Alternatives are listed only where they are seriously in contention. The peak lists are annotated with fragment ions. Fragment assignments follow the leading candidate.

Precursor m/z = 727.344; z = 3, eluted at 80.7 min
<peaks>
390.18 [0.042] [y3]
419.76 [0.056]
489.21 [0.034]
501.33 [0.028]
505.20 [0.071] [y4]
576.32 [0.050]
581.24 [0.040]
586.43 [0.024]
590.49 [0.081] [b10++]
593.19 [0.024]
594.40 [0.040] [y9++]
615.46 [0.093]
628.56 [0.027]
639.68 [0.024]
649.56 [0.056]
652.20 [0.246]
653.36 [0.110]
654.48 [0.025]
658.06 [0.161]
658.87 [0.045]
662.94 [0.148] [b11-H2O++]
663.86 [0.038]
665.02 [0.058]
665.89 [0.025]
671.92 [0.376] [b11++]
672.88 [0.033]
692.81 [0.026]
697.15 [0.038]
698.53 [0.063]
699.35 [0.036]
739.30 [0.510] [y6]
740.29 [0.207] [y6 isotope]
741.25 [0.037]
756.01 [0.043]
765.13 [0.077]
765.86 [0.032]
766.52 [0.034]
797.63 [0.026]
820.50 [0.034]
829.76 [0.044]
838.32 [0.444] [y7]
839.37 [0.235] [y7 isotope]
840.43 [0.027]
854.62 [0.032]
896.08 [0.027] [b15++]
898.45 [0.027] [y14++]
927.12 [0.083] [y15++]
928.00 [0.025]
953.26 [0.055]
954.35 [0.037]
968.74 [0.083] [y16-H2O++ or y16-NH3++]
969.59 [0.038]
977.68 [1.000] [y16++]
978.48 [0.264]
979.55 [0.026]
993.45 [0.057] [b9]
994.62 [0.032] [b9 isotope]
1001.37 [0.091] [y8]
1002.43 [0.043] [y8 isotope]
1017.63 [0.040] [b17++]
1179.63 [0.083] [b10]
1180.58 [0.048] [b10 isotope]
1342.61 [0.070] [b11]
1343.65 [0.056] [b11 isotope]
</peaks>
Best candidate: LITGSDKYDWYVSFDNEK - 0.99
Modified residues: none
Theoretical neutral mass: 2179.0110 Da
Taxon: Mesomycoplasma hyopneumoniae
Measured neutral mass: 2179.010 Da
Order taken from the database: S5-D9, S13-F14, N16-E17

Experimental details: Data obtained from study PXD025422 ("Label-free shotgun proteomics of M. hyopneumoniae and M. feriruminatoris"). Species in the dataset: Mesomycoplasma hyopneumoniae 232 and Mycoplasma feriruminatoris. Proteins were subjected to digestion with trypsin. Mass spectrometer: LTQ Orbitrap Velos. Fragmentation method: CID. Low-resolution MS/MS; allow 0.5 m/z on fragment masses.